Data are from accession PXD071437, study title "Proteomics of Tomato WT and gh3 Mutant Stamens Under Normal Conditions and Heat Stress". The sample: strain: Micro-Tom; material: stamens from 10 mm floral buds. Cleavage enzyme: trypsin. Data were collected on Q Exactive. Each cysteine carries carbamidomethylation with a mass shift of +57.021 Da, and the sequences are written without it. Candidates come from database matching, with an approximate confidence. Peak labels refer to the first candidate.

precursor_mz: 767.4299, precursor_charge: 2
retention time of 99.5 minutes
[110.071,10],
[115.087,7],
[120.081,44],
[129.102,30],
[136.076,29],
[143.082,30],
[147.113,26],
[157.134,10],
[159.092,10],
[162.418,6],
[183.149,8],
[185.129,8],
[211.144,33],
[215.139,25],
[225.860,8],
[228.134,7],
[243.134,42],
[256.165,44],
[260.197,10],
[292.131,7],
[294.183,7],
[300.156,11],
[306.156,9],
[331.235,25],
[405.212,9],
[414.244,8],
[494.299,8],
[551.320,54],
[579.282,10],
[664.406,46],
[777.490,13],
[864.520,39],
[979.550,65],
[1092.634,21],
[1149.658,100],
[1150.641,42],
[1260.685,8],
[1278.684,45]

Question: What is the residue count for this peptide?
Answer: Number of residues: 15.

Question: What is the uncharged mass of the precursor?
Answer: 1532.845 Da, obtained as 2 × (m/z − 1.00728).

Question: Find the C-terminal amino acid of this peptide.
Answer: Lysine [K].

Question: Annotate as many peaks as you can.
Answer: 147.113 y1, 260.197 y2, 331.235 y3, 494.299 y4, 551.320 y5, 664.406 y6, 777.490 y7, 864.520 y8, 979.550 y9, 1092.634 y10, 1149.658 y11, 143.082 b2, 256.165 b3, 129.102 y1-H2O, 1260.685 y12-H2O, 115.087 a2, 157.134 internal-AL-CO, 185.129 internal-AL, 215.139 internal-LE-CO, 243.134 internal-LE, 292.131 internal-GYA, 300.156 internal-LEG, 405.212 internal-IGYA, 136.076 imm(Y)

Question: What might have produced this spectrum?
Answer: AALEGLDSIIGYAIK
Estimated probability: 99%
Alternative assignments: none close